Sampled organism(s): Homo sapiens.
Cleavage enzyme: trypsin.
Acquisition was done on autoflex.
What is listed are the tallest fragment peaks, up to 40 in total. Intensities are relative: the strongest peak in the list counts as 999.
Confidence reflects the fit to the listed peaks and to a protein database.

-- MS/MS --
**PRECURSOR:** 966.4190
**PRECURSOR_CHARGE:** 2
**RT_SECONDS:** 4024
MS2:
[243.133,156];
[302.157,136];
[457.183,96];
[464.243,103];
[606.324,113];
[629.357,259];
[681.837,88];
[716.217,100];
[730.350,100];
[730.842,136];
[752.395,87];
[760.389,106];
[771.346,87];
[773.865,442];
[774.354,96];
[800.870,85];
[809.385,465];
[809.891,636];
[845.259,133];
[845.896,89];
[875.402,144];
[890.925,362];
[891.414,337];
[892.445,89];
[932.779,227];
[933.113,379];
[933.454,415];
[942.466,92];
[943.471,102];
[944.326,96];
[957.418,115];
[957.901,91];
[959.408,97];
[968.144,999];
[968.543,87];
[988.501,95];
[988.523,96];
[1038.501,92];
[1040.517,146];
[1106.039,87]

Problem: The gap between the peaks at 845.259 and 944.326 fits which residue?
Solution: Taking the difference yields 99.067, in agreement with valine (V), residue mass 99.068.

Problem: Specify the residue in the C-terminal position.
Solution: It is arginine (R).

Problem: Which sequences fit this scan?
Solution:
- C[Trioxidation]YASDQEVLDMHGFLR: 90%

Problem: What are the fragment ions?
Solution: 760.389 -> y6 | 988.501 -> y8 | 730.350 -> y12^2 | 773.865 -> y13^2 | 809.385 -> y14^2 | 890.925 -> y15^2 | 716.217 -> b6 | 845.259 -> b7 | 944.326 -> b8 | 800.870 -> y14-NH3^2 | 957.901 -> precursor-NH3^2 | 809.891 -> y14^2 M+1

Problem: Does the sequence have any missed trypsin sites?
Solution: Zero.

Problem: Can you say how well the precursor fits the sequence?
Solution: From the calculated m/z, 966.4168, an error of +2.3 ppm follows.

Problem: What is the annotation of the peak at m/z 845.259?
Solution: The peak at m/z 845.259 belongs to b7, i.e. the first 7 residues (CYASDQE), charge 1+.